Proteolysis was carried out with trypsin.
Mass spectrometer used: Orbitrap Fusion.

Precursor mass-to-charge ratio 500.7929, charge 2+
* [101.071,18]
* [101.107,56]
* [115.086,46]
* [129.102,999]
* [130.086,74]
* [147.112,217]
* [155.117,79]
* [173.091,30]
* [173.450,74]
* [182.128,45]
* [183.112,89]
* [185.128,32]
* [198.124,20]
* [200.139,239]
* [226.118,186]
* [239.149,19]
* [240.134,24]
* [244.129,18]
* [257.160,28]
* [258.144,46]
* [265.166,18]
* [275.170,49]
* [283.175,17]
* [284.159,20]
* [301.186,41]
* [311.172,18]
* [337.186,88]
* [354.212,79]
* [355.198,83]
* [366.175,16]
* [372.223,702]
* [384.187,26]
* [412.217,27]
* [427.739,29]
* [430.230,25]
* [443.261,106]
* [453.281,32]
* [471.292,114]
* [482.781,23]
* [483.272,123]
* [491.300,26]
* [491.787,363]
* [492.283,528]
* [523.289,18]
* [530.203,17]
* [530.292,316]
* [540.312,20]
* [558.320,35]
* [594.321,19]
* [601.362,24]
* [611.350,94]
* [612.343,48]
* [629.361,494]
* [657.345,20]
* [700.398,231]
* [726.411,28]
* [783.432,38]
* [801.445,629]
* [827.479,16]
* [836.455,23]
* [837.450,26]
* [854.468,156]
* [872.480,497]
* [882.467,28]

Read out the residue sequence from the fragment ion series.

The neutral mass is 999.571 Da for the 2+ precursor at m/z 500.7929.

y ladder from the C-terminus, baseline water + proton = 19.018:
y1 147.112: +128.094 = K
y2 275.170: +128.058 = Q
y4 443.261: +168.091 = maybe A + P; order not shown
y5 530.292: +87.031 = S
y7 700.398: +170.106 = maybe A + V, or G + L/I; order not shown
y8 801.445: +101.047 = T
y9 872.480: +71.035 = A
The last y ion falls 128.10 short of MH+, which corresponds to K

We read the b series from the N-terminus, starting from a proton (1.007):
b2 200.139: +199.132 = maybe A + K; order not shown
b3 301.186: +101.047 = T
b4 372.223: +71.037 = A
b5 471.292: +99.069 = V
b6 558.320: +87.028 = S
b7 629.361: +71.041 = A
b8 726.411: +97.050 = P
b9 854.468: +128.057 = Q
What is left from the last b ion to MH+ less water: 128.10 = K

Match = KATAVSAPQK, mass (calc.) = 999.571 Da.

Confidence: 0.99
Peak assignments: 101.071 Imm-Q, 101.107 a1, 129.102 y1-18, 130.086 y1-17, 147.112 y1, 173.091 internal AT, 182.128 b2-18, 183.112 b2-17, 198.124 internal PQ-28, 200.139 b2, 226.118 internal PQ, 244.129 internal ATA, 257.160 y2-18, 258.144 y2-17, 275.170 y2, 283.175 b3-18, 284.159 b3-17, 301.186 b3, 354.212 b4-18, 355.198 b4-17, 372.223 b4, 384.187 internal SAPQ, 427.739 b9^2, 443.261 y4, 453.281 b5-18, 471.292 b5, 491.787 prec-18^2, 492.283 prec-17^2, 530.292 y5, 540.312 b6-18, 558.320 b6, 601.362 a7, 611.350 b7-18, 629.361 b7, 700.398 y7, 726.411 b8, 783.432 y8-18, 801.445 y8, 836.455 b9-18, 837.450 b9-17, 854.468 b9, 872.480 y9